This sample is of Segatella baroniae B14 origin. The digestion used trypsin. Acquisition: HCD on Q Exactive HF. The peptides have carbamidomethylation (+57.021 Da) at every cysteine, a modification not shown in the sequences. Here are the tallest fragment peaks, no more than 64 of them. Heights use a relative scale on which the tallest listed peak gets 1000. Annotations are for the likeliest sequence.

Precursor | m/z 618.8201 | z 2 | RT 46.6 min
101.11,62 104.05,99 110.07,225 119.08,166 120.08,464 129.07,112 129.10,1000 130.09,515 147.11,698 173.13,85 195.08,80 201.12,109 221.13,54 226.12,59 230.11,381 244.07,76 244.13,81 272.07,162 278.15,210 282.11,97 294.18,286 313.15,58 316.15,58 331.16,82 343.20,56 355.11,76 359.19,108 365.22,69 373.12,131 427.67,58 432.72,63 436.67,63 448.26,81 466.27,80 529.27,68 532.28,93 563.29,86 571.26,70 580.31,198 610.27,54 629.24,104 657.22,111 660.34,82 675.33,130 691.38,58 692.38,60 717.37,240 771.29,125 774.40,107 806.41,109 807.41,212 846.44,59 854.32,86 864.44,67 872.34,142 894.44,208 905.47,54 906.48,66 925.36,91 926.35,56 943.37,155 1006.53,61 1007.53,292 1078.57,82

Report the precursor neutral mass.
The m/z less the proton mass (1.00728), all multiplied by 2, is 1235.626 Da.

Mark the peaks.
{"imm(F)": 120.08, "internal TAA-H2O": 226.12, "b2": 230.11, "internal TAA": 244.13, "b3": 343.20, "y5": 532.28, "y6": 660.34, "b7": 806.41, "y7": 807.41, "y8": 894.44, "y9": 1007.53}

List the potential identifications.
TQLSFQTAANR 99%
Probably mixed in: KSDISGSVATVDKDAVMK [z=3] - y1 147.11, y2 278.15, b3 331.16, y4 448.26, y5 563.29, b7 675.33, y6 691.38, b8 774.40, y8 905.47, y9 1006.53